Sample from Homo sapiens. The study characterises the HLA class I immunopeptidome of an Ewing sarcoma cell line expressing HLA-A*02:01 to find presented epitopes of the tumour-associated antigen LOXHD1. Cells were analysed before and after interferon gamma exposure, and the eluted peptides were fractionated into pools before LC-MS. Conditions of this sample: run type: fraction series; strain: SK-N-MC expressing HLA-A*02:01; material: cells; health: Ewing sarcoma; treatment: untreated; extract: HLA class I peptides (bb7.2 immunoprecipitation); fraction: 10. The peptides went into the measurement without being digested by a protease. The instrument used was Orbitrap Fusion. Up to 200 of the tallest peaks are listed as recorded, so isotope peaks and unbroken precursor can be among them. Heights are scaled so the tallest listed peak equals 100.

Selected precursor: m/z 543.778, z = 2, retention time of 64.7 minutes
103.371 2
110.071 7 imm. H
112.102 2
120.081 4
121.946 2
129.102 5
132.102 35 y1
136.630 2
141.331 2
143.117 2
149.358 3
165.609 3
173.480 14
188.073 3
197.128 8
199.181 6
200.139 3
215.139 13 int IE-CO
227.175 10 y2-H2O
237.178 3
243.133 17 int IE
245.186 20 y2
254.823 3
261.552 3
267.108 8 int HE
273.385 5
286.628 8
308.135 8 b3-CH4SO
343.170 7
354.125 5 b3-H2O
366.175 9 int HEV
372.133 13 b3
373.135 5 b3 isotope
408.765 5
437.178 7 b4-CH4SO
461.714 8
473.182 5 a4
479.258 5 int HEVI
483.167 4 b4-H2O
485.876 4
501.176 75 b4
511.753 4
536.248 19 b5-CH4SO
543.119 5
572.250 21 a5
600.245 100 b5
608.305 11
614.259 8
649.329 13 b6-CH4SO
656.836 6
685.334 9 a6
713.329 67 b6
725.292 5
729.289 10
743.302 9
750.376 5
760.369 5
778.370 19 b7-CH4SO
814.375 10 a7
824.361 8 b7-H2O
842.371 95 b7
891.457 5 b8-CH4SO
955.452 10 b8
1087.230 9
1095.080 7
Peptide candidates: {"SM[Oxidation]HEVIELL": "99%"}
Mods: oxidation on M2; Chemical formula: C47H79N11O16S; Calculated mass: 1085.5427 Da; Cleavages seen: 6 of 8; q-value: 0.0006; Protein: Zinc finger protein 618 (ZNF618, Q5T7W0); Location: 657-665; Taxon: Homo sapiens; Measured neutral mass: 1085.541 Da